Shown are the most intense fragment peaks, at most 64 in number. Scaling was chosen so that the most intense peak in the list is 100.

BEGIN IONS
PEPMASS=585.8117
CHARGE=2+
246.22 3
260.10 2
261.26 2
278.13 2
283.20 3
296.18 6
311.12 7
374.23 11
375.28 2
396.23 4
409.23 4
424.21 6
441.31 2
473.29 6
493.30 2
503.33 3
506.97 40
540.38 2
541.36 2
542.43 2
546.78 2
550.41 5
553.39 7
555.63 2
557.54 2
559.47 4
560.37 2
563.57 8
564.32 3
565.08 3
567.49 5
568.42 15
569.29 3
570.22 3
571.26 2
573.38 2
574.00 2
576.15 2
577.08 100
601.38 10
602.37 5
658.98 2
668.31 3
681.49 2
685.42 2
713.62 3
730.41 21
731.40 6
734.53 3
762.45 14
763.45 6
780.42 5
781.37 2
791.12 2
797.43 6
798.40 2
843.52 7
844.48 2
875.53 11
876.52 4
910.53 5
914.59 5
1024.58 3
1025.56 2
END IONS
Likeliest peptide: QGAALEQVQAR
Match confidence: 99%
Modified residues: none; Share of listed intensity explained: 52%; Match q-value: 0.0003; Taxon: Chlamydomonas reinhardtii; Precursor neutral mass: 1169.609 Da
Annotated peaks: {"y2+": 246.22, "y3+": 374.23, "y4+": 473.29, "y5+": 601.38, "y6+": 730.41, "y7+": 843.52, "y8+": 914.59, "b5+": 441.31, "b6+": 570.22, "b8+": 797.43, "y10-H2O+": 1024.58, "b4-NH3+": 311.12, "b5-NH3+": 424.21, "b8-NH3+": 780.42, "precursor-H2O++": 577.08, "y3+ iso1": 375.28, "y5+ iso1": 602.37, "y6+ iso1": 731.40, "b8-NH3+ iso1": 781.37, "b8+ iso1": 798.40, "y7+ iso1": 844.48}

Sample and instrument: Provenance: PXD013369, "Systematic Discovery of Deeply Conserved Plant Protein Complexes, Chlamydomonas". Organism of origin: Chlamydomonas reinhardtii. Conditions of this sample: run type: fraction series; strain: UTEX 2337 (cell wall-less); material: whole cells; extract: nuclear extract (CelLytic PN kit); method: size exclusion fractionation (BioSep-SEC-s4000), Orbitrap Fusion; fraction: 34. Protease: trypsin. Expect fragment mass errors of up to 0.5 m/z.